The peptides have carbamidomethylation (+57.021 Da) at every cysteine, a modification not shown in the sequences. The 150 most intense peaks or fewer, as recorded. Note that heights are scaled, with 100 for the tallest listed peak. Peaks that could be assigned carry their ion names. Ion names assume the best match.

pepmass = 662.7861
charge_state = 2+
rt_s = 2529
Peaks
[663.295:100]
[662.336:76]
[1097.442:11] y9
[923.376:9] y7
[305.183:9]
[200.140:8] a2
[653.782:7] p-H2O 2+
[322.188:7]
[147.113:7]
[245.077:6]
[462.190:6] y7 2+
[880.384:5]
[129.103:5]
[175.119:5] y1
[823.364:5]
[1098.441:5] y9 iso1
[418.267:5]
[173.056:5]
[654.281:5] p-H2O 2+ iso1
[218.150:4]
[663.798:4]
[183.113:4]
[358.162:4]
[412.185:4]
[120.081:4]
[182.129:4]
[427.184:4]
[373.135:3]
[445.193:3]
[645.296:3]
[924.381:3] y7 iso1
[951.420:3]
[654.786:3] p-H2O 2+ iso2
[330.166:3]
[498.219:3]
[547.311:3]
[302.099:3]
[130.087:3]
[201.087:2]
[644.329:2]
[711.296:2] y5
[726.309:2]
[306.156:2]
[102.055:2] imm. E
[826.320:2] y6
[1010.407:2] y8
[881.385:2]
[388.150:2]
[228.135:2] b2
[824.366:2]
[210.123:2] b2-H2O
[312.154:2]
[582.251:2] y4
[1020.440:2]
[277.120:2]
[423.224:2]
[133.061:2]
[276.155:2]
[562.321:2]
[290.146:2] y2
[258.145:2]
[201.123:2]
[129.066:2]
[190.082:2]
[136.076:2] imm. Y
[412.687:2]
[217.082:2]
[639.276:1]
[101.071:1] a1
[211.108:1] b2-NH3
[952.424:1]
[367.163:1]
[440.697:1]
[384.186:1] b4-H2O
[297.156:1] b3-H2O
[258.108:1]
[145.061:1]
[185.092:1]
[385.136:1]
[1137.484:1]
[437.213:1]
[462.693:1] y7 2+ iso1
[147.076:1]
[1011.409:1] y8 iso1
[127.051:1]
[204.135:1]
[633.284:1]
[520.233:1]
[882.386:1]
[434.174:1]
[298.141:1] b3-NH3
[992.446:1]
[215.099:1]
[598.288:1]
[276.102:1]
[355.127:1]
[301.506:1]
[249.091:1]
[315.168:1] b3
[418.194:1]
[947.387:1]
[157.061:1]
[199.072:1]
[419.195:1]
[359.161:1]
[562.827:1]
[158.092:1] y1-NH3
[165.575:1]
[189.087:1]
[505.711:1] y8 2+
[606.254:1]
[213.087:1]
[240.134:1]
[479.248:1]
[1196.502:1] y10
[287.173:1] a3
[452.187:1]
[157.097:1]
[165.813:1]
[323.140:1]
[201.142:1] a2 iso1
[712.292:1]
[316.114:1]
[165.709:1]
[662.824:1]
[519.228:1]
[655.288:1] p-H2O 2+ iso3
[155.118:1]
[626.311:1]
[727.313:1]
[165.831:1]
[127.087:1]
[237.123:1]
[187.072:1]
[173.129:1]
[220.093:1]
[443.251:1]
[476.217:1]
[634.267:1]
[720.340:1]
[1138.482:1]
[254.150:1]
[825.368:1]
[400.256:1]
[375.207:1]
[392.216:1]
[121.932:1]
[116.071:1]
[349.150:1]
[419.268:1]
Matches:
* QVSSPDEYEDR | 99%
PTMs: none
Chemical formula: C54H81N15O24
Precursor error: -0.2 ppm
Share of listed intensity explained: 20%
Backbone bonds with an ion: 9 of 10
Protein match: PDZ domain containing 8 (PDZD8, A0A8V0ZPH0)
Protein's organism: Gallus gallus
Stretches of unproven order: Y8-E9

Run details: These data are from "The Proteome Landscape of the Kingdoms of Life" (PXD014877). For digestion, trypsin was used. MS instrument: Q Exactive | fragmentation: HCD.